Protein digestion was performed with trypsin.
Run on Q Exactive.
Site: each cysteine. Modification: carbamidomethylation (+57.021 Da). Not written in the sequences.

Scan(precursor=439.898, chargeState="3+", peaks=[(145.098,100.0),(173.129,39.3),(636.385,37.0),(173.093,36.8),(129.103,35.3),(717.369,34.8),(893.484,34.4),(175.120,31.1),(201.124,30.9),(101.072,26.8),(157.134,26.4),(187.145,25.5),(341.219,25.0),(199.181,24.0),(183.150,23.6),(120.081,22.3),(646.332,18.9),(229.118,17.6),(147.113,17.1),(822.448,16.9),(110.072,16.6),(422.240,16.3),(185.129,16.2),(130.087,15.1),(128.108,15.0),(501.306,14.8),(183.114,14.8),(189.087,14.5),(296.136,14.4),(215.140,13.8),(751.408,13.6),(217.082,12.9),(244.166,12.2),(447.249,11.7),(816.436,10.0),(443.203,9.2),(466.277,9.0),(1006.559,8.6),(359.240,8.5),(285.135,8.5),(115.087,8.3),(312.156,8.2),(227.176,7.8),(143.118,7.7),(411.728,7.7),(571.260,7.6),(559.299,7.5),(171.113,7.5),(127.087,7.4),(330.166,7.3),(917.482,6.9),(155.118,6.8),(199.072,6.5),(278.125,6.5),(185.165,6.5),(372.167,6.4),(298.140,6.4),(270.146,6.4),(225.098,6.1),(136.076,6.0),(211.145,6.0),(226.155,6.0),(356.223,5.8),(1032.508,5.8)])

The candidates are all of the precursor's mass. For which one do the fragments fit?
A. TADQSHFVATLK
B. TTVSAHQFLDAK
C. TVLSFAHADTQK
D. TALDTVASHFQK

Option: D; peptide: TALDTVASHFQK.

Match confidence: near certain
Fragment annotation: Q immonium 101.072; H immonium 110.072; F immonium 120.081; y1-H2O 129.103; y1-NH3 130.087; a2 145.098; y1 147.113; b2 173.093; ASH-H2O internal 278.125; ASH internal 296.136; LDT-H2O internal 312.156; LDT internal 330.166; SHF internal 372.167; y3 422.240; ASHF internal 443.203; y4 559.299; y5 646.332; y6 717.369; y7 816.436; y8 917.482; y9 1032.508